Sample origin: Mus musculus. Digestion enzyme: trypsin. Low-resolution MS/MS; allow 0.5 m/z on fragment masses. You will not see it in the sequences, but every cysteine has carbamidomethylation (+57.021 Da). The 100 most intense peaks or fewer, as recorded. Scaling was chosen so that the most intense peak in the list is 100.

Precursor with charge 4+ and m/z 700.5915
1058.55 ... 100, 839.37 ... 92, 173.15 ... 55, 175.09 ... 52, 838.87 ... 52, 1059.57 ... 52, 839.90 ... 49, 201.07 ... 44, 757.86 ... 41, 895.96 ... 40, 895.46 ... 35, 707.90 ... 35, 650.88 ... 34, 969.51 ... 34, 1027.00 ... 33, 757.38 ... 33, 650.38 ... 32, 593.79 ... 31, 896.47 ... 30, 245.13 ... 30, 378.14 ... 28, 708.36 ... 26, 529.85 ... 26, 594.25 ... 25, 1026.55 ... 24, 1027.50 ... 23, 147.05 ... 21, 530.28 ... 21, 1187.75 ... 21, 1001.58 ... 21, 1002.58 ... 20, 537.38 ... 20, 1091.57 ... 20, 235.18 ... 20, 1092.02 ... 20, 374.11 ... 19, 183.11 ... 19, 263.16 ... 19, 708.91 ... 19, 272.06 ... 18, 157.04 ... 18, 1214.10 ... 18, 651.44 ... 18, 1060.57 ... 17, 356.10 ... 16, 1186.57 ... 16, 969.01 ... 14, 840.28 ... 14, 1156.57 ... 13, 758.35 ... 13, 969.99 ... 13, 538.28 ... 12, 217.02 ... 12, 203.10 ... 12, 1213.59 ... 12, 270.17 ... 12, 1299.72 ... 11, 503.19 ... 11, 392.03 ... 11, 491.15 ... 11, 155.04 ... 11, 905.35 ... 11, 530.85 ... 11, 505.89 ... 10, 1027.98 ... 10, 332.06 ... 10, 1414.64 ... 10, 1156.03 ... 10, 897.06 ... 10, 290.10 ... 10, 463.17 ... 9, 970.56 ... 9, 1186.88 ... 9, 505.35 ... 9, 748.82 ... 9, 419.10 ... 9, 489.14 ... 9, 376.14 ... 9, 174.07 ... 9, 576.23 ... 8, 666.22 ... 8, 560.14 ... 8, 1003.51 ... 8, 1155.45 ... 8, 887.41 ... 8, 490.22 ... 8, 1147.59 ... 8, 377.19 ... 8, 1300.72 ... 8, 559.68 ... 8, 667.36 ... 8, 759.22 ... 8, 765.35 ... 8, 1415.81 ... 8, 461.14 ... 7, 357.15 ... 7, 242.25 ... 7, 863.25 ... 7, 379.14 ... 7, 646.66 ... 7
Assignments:
157.04: y1-H2O
173.15: a2
175.09: y1
183.11: b2-H2O
201.07: b2
270.17: b3-H2O
529.85: y9++
537.38: y4
559.68: y14+++
593.79: y10++
646.66: y16+++
650.38: y11++
666.22: y5
707.90: y12++
757.86: y13++
839.37: y14++
863.25: b8
895.96: y15++
969.51: y16++
1001.58: y8
1027.00: y17++
1058.55: y9
1059.57: y9 isotope
1156.03: y19++
1186.57: y10
1299.72: y11
1300.72: y11 isotope
1414.64: y12
1415.81: y12 isotope
Assignment: LSSSDEEDFLYVDIKGPTHEFSKR
Certainty: very high
Modifications: none
Precursor error: -1.1 ppm
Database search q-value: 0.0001
From protein: Murinoglobulin-1 (Mug1, P28665)
Protein's organism: Mus musculus
Neutral mass: 2798.337 Da
Residues whose order the peaks leave open: L1-S2, S3-D5, P17-H19, F21-K23